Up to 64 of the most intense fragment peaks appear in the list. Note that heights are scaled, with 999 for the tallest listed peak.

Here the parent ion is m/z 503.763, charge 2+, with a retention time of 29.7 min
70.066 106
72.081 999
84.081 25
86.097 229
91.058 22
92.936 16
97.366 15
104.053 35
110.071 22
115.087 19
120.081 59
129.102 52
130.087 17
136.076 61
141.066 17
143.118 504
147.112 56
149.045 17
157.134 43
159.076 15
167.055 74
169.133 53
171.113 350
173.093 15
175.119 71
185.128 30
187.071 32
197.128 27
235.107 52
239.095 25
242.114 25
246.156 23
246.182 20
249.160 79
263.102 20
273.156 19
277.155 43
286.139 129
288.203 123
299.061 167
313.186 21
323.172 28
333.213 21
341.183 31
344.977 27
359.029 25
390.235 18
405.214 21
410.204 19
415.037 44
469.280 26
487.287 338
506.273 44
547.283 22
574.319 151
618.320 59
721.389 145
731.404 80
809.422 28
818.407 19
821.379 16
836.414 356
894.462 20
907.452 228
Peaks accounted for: 147.112 = y1+ +K, 246.182 = y2+ +V, 333.213 = y3+ +S, 390.235 = y4+ +G, 487.287 = y5+ +P, 574.319 = y6+ +S, 721.389 = y7+ +F, 836.414 = y8+ +D, 907.452 = y9+ +A, 171.113 = b2+ +VA, 286.139 = b3+ +D, 129.102 = y1-H2O+, 130.087 = y1-NH3+, 469.280 = y5-H2O+, 818.407 = y8-H2O+, 143.118 = a2+, 159.076 = AD-CO internal, 187.071 = AD internal, 235.107 = FS internal, 242.114 = SPG internal, 263.102 = DF internal, 341.183 = PGSV internal, 70.066 = P immonium, 72.081 = V immonium, 84.081 = K-NH3 immonium, 120.081 = F immonium
Possible identities: {"VADFSPGSVK": "almost certain"}
Mods: none; Molecular formula: C45H71N11O15; Calculated mass: 1005.5131 Da; Intensity explained: 69%; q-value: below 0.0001; Protein: Acetolactate synthase (Pden_2169, A1B417); Position in protein: 283-292; Residues whose order the peaks leave open: none

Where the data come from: The sample analysed here came from Paracoccus denitrificans SD1. Sample conditions: material: cells. Protein digestion was performed with trypsin. Run on Orbitrap Exploris 480, fragmented with HCD.